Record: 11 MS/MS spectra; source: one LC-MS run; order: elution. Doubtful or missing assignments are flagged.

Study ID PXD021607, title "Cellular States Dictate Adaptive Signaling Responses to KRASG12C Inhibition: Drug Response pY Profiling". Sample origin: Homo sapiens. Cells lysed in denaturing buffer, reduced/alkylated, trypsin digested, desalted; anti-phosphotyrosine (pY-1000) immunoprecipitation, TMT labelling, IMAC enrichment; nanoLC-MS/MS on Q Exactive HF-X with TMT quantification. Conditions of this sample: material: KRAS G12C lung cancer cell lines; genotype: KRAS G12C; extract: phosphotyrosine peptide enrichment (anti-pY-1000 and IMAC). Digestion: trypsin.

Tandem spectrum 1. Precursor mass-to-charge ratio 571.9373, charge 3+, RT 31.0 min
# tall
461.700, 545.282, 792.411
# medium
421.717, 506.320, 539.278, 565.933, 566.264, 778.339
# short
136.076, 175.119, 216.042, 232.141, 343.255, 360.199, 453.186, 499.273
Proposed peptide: (tmt)-IYNGDYY(ph)RQGR
Probability: 0.55
Not ruled out: (tmt)-IYNGDY(ph)YRQGR, probability 0.45
Positional isomers that this scan does not fully resolve.
Organism: Homo sapiens
Annotated peaks, assuming the first: immonium Y (136.076), y1 (175.119), immonium Y(ph) (216.042), y2 (232.141), b1 (343.255), y3 (360.199), y6-NH3^2 (453.186), y6^2 (461.700), y4-NH3 (499.273), b2 (506.320), p-H3PO4^3 (539.278), p-H2O^3 (565.933), p-NH3^3 (566.264), b5 (792.411)

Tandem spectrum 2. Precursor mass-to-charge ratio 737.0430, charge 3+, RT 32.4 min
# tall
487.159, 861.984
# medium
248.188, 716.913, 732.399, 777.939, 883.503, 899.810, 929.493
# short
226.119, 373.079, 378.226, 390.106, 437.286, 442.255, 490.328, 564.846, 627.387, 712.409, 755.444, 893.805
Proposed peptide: (tmt)-SQAK(tmt)PGTPGGTGGPAPQY(ph)
Probability: 0.90
Not ruled out: n/a
Formula: C88[13C]8H152N23[15N]2O32P
Organism: Homo sapiens
Annotated peaks: int(PQ) (226.119), y2-NH3 (373.079), y2 (390.106), b4^2 (437.286), y3 (487.159), b7^2 (564.846), b11-NH3^2 (712.409), b13^2 (777.939), b15^2 (861.984)

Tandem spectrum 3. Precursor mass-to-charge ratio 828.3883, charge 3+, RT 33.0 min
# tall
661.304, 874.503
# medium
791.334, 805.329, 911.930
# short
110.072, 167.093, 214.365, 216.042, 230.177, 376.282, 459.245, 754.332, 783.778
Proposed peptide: (tmt)-NDSDPTY(ph)GQQGHPNTWK(tmt)
Probability: 0.85
Not ruled out: n/a
Formula: C99[13C]8H158N27[15N]2O37P
Organism: Homo sapiens
Annotated peaks: immonium H (110.072), immonium Y(ph) (216.042), y1 (376.282), b2 (459.245), b4 (661.304), b12^2 (805.329), y5 (874.503), y13^2 (911.930)

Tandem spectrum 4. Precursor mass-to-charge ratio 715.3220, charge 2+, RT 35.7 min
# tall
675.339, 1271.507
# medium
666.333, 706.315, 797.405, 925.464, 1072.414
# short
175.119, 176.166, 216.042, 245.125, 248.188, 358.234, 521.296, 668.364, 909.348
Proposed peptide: (tmt)-QYFEQY(ph)SR
Probability: 0.99
Not ruled out: n/a
Formula: C59[13C]4H90N14[15N]O21P
Organism: Homo sapiens
Annotated peaks: y1 (175.119), immonium Y(ph) (216.042), y2-NH3 (245.125), b1 (358.234), b2 (521.296), p-H3PO4^2 (666.333), b3 (668.364), p-H2O^2 (706.315), b4 (797.405), y6 (909.348), b5 (925.464), y7 (1072.414)

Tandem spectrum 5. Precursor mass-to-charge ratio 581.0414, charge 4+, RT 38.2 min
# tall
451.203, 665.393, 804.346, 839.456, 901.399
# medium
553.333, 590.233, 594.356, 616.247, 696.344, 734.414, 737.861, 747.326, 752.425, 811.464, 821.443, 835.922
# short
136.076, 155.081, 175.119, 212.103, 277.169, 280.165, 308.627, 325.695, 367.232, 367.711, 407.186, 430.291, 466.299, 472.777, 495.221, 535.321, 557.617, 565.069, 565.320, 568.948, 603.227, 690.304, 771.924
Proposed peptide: (tmt)-HVSPVT(ph)PPREVPIY(ph)ANR
Probability: 0.99
Not ruled out: n/a
Formula: C95[13C]4H160N27[15N]O32P2
Organism: Homo sapiens
Annotated peaks: immonium Y (136.076), y1 (175.119), b3^2 (277.169), b4^2 (325.695), b1 (367.232), y6^2 (407.186), b2 (466.299), b3-H2O (535.321), b3 (553.333), y4 (603.227), y11^2 (696.344), y12-H3PO4^2 (737.861), y14-H3PO4^2 (835.922)

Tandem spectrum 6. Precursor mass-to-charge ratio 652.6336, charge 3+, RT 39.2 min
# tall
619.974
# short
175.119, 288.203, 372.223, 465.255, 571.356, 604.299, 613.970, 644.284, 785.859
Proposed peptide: (tmt)-GGVGSRADY(ph)DTLS(ph)LR
Probability: 0.60
Not ruled out: (tmt)-GGVGSRADY(ph)DT(ph)LSLR, probability 0.30
Positional isomers that this scan does not fully resolve.
Organism: Homo sapiens
Annotated peaks, assuming the first: y1 (175.119), y2 (288.203), b6^2 (372.223), b8^2 (465.255), y5-H3PO4 (571.356), p-H3PO4^3 (619.974), b10^2 (644.284), b13-H3PO4^2 (785.859)

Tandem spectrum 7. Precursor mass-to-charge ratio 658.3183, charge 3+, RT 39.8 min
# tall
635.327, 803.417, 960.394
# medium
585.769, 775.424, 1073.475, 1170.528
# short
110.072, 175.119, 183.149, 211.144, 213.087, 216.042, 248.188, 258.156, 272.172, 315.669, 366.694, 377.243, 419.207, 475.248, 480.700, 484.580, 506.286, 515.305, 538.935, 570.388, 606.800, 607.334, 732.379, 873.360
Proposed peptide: (tmt)-FEEPAPLSY(ph)DSRPR
Probability: 0.98
Not ruled out: n/a
Formula: C82[13C]4H131N21[15N]O29P
Organism: Homo sapiens
Annotated peaks: y1 (175.119), int(PL-CO) (183.149), int(PL) (211.144), immonium Y(ph) (216.042), y4^2 (258.156), y2 (272.172), y5^2 (315.669), b1 (377.243), y7^2 (480.700), b2 (506.286), y4 (515.305), y9^2 (585.769), a3 (607.334), b3 (635.327), b4 (732.379), a5 (775.424), b5 (803.417), y6 (873.360), y7 (960.394), y8 (1073.475), y9 (1170.528)

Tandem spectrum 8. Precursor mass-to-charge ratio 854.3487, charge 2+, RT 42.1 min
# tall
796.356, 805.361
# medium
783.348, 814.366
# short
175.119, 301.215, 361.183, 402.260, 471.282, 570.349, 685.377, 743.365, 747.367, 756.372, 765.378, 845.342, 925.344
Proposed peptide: (tmt)-ATS(ph)VDY(ph)SSFADR
Probability: 0.70
Not ruled out: (tmt)-ATS(ph)VDYSS(ph)FADR, probability 0.10; (tmt)-ATS(ph)VDYS(ph)SFADR, probability 0.10; (tmt)-AT(ph)SVDY(ph)SSFADR, probability 0.05
Positional isomers that this scan does not fully resolve.
Organism: Homo sapiens
Annotated peaks, assuming the first: y1 (175.119), y3 (361.183), b3-H3PO4 (471.282), b4-H3PO4 (570.349), b5-H3PO4 (685.377), b5 (783.348), p-H3PO4^2 (805.361), p-H2O^2 (845.342), y7 (925.344)

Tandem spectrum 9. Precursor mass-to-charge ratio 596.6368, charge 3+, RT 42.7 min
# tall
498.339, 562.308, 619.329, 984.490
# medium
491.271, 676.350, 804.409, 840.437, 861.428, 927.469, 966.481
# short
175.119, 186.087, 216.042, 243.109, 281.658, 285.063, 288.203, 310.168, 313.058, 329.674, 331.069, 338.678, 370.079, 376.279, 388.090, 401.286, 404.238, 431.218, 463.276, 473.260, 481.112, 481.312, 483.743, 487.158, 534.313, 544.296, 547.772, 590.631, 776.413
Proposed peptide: (tmt)-SSSAGGQGSY(ph)VPLLR
Probability: 0.99
Not ruled out: n/a
Formula: C71[13C]4H124N20[15N]O27P
Organism: Homo sapiens
Annotated peaks: y1 (175.119), int(GQ) (186.087), immonium Y(ph) (216.042), int(GGQ) (243.109), y2 (288.203), int(SY(ph)-H2O) (313.058), int(SY(ph)) (331.069), int(GSY(ph)-H2O) (370.079), int(GSY(ph)) (388.090), y3 (401.286), b2 (404.238), a3 (463.276), b3-H2O (473.260), y4-NH3 (481.312), y8-H2O^2 (483.743), int(GSY(ph)V) (487.158), b3 (491.271), y4 (498.339), a4 (534.313), b4-H2O (544.296), y9-H2O^2 (547.772), b4 (562.308), p-H2O^3 (590.631), b5 (619.329), b6 (676.350), a7 (776.413), b7 (804.409), y6 (840.437), b8 (861.428), y7 (927.469), y8-H2O (966.481), y8 (984.490)

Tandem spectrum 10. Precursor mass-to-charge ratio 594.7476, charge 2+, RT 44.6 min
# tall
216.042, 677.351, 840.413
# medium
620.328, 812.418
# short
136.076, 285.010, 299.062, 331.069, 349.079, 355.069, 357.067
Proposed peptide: (tmt)-FQDGYY(ph)S
Probability: 0.95
Not ruled out: n/a
Formula: C49[13C]4H71N9[15N]O19P
Organism: Homo sapiens
Annotated peaks: immonium Y (136.076), immonium Y(ph) (216.042), y2-H2O (331.069), y2 (349.079), b3 (620.328), b4 (677.351), a5 (812.418), b5 (840.413)

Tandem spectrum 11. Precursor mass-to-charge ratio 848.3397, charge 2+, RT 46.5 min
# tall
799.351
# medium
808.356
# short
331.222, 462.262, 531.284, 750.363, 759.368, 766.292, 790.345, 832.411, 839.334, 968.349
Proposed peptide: (tmt)-TMS(ph)VSDFNY(ph)SR
Probability: 0.70
Not ruled out: (tmt)-T(ph)MSVSDFNY(ph)SR, probability 0.20
Positional isomers that this scan does not fully resolve.
Organism: Homo sapiens
Annotated peaks, assuming the first: b1 (331.222), b2 (462.262), b3-H3PO4 (531.284), y5 (766.292), p-H3PO4^2 (799.351), b6-H3PO4 (832.411), p-H2O^2 (839.334), y7 (968.349)